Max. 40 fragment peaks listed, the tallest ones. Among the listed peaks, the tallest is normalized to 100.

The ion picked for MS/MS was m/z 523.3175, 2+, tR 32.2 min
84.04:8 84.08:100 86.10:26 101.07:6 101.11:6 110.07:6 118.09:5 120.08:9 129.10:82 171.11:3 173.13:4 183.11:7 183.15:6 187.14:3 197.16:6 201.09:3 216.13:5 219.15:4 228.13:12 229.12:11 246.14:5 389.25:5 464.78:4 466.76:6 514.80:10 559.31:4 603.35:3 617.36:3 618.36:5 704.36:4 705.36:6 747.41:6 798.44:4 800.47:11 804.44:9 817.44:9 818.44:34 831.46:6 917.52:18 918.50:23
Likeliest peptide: KISKETIQV
Probability correct: 0.75
Runners-up: KLSETLKNL (0.10)
Measured neutral mass: 1044.620 Da
Marked peaks (top candidate):
84.04 8 imm E-H2O
84.08 100 imm K-NH3
86.10 26 imm L/I
101.07 6 imm Q
101.11 6 a1
110.07 6 ?
118.09 5 y1
120.08 9 ?
129.10 82 ?
171.11 3 ?
173.13 4 ?
183.11 7 ?
183.15 6 ?
187.14 3 ?
197.16 6 ?
201.09 3 ?
216.13 5 ?
219.15 4 ?
228.13 12 y2-H2O
229.12 11 y2-NH3
246.14 5 y2
389.25 5 ?
464.78 4 b8++
466.76 6 ?
514.80 10 precursor-NH3++
559.31 4 ?
603.35 3 ?
617.36 3 ?
618.36 5 ?
704.36 4 ?
705.36 6 ?
747.41 6 ?
798.44 4 ?
800.47 11 b7
804.44 9 y7
817.44 9 ?
818.44 34 ?
831.46 6 ?
917.52 18 y8
918.50 23 ?

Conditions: Sample source (organism): Homo sapiens. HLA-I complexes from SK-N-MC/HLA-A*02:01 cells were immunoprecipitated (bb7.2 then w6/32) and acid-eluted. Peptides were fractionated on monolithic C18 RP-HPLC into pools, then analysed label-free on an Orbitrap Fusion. Sample details: run type: fraction series; strain: SK-N-MC expressing HLA-A*02:01; material: cells; health: Ewing sarcoma; treatment: interferon gamma; dose: 100 IU/mL; time: 24 h; extract: HLA class I peptides (bb7.2 immunoprecipitation); fraction: 4. Digestion: none; peptides measured without protease treatment. Recorded with HCD fragmentation (instrument: Orbitrap Fusion).